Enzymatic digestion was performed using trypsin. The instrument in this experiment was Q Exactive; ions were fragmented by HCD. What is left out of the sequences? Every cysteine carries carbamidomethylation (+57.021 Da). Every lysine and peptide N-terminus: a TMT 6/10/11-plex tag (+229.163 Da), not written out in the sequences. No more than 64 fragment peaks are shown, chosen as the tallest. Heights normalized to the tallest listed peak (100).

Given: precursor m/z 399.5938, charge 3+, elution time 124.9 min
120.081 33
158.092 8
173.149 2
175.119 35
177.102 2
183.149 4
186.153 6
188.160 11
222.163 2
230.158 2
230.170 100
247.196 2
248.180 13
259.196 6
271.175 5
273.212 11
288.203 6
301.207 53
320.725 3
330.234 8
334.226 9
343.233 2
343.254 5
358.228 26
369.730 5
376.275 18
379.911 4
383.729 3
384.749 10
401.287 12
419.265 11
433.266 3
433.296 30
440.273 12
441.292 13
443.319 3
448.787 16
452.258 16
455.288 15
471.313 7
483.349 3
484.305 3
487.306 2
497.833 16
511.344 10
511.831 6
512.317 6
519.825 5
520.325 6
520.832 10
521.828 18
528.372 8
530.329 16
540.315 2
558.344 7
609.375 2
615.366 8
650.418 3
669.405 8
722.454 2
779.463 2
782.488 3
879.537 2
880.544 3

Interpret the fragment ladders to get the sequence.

Precursor m/z = 399.5938, charge = 3+, neutral mass = 1195.760 Da.

Reading from the C-terminal end, the y series starts at water plus a proton (19.018):
y1 175.119: +156.101 = R
y2 288.203: +113.084 = L/I
y3 401.287: +113.084 = L/I
y4 530.329: +129.042 = E
From the last y ion to the whole peptide (MH+): 666.44 = a gap of unknown composition

The b ions, taken from the N-terminus, build up from a proton (1.007):
b1 301.207: +300.200 = A with the terminal +229.16
b3 511.344: +210.137 = a gap that could be L/I + P

From b 511.344, y 530.329 and the neutral mass: 156.10 = R

From these steps alone: A[210.137]RELLR. L is written for L/I.

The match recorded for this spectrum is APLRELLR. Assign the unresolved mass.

The gap of 210.137 is PL, calculated 210.137.
Whole peptide: calculated 1195.760 Da, measured 1195.760.

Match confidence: very strong
Interpreted peaks: 158.092 [y1-NH3] | 175.119 [y1] | 230.170 [whole tag] | 271.175 [y2-NH3] | 273.212 [a1] | 288.203 [y2] | 301.207 [b1] | 334.226 [b4++] | 401.287 [y3] | 440.273 [y7-NH3++] | 448.787 [y7++] | 455.288 [b6++] | 483.349 [a3] | 511.344 [b3] | 511.831 [b7++] | 512.317 [y4-H2O] | 530.329 [y4] | 609.375 [PLREL internal] | 650.418 [b4-NH3] | 669.405 [y5-NH3] | 722.454 [PLRELL internal] | 779.463 [b5-NH3] | 782.488 [y6-NH3] | 879.537 [y7-NH3]